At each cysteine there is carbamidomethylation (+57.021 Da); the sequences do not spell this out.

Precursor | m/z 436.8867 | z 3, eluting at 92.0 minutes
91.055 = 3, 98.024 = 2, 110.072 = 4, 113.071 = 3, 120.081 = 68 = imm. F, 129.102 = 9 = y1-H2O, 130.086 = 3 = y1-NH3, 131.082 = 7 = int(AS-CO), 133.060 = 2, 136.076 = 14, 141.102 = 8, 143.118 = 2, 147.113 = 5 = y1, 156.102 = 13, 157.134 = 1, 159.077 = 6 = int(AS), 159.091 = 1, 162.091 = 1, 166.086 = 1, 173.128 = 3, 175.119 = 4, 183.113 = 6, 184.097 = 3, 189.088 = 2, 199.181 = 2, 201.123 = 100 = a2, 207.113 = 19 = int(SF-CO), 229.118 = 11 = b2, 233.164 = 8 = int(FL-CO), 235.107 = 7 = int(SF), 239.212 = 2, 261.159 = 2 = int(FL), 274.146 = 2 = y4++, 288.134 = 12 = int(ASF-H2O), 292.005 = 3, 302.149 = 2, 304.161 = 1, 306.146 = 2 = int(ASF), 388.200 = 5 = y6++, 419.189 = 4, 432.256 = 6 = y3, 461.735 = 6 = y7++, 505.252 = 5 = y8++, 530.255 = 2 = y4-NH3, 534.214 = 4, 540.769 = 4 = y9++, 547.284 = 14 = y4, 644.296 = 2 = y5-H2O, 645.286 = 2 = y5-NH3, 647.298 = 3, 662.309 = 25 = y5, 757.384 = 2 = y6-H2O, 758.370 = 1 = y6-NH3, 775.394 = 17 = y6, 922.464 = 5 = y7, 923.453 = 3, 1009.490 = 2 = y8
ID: DIASFLDDREK
How sure: 99%
Chemical formula: C56H89N15O21
Matched intensity: 79%
Bonds covered: 8 of 10
Taxon: Glycine max
Observed mass: 1307.638 Da

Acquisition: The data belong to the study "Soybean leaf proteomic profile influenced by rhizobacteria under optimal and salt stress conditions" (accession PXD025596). Species: Glycine max. Recorded for this sample: material: leaf; setting: growth chamber, vermiculite; time: 28 days after planting. enzyme=trypsin. Instrument for these spectra: Q Exactive HF.